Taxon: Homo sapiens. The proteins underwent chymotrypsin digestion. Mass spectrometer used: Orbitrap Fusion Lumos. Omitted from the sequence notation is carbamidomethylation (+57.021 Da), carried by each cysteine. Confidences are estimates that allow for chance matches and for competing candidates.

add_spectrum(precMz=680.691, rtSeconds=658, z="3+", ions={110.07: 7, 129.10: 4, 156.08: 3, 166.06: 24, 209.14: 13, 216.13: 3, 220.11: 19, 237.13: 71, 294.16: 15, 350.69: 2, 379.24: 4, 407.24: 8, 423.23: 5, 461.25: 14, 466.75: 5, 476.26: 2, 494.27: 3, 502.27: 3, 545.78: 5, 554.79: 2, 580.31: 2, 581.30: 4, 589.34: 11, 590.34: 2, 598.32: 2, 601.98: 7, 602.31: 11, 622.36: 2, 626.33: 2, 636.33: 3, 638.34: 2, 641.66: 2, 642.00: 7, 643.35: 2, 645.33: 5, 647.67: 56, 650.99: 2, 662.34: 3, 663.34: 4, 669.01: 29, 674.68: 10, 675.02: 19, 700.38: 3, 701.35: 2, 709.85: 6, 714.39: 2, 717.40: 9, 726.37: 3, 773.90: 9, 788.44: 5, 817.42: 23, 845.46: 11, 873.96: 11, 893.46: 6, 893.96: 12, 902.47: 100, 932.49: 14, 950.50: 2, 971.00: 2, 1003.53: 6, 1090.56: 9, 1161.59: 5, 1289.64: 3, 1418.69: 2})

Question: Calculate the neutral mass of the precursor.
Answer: Mass (neutral) 2039.051 Da, computed as (m/z − 1.00728) × 3.

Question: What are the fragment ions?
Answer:
mz,ion
461.25,y4
589.34,y5
717.40,y6
788.44,y7
845.46,y8
423.23,y8^2
932.49,y9
466.75,y9^2
1003.53,y10
502.27,y10^2
1090.56,y11
545.78,y11^2
1161.59,y12
581.30,y12^2
645.33,y13^2
1418.69,y14
709.85,y14^2
773.90,y15^2
817.42,y16^2
873.96,y17^2
902.47,y18^2
601.98,y18^3
971.00,y19^2
647.67,y19^3
237.13,b2
294.16,b3
407.24,b4
494.27,b5
622.36,b6
950.50,b9
554.79,b11^2
662.34,b14^2
726.37,b15^2
893.46,y18-18^2
893.96,y18-17^2
476.26,b5-18
209.14,a2
379.24,a4
674.68,p-18^3
675.02,p-17^3
216.13,int(SK)
110.07,imm. H
602.31,y18^3 iso1

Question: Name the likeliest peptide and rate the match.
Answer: VHGLSKEQASASGAQKGRTQ, probability 99%